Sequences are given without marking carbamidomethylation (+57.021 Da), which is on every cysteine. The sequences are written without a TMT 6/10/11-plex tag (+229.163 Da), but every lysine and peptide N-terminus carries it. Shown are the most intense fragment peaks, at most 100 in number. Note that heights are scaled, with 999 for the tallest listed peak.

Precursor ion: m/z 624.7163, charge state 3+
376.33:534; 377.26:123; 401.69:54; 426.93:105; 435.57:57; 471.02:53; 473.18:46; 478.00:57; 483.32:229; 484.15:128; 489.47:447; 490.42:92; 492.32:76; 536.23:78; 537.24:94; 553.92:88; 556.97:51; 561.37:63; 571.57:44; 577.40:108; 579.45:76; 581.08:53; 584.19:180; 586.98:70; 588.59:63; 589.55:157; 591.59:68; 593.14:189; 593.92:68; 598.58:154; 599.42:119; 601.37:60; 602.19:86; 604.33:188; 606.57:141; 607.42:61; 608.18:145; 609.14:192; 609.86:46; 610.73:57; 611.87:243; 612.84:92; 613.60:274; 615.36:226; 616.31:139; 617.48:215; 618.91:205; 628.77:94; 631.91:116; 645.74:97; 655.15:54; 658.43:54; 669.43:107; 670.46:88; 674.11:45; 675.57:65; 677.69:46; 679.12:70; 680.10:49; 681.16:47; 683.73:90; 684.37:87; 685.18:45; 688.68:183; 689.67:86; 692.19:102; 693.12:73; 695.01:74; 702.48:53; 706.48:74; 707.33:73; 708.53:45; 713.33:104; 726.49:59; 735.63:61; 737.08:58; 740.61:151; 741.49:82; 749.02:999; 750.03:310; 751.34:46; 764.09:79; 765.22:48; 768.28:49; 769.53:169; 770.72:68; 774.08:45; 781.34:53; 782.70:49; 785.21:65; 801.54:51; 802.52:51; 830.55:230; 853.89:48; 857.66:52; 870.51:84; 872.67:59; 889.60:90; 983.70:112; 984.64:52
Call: LQAQVTLSNAQLK
Estimated probability: 99%
Lower-ranked matches: none found
Modified residues: only the fixed ones; Explained intensity: 30%; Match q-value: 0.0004; Protein match: TNFAIP3-interacting protein 1 (TNIP1, Q15025); Species: Homo sapiens; Precursor neutral mass: 1871.127 Da; Stretches of unproven order: L1-Q4, N9-A10
Matched peaks: b12++ at 749.02; y1 at 376.33; y2 at 489.47; y3 at 617.48; b9++ or y9-H2O++ at 593.14; b5 at 769.53; y1 isotope at 377.26; b7 at 983.70; b6-H2O++ at 426.93; y2 isotope at 490.42; y6 at 889.60; y9++ at 602.19; b6 at 870.51; b5 isotope at 770.72; y5 at 802.52

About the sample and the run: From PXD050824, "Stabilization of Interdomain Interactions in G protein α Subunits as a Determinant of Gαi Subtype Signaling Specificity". The material is from Homo sapiens. The protease used was trypsin. Instrument = Orbitrap Fusion; fragmentation = CID. MS2 resolution: low (0.5 m/z tolerance).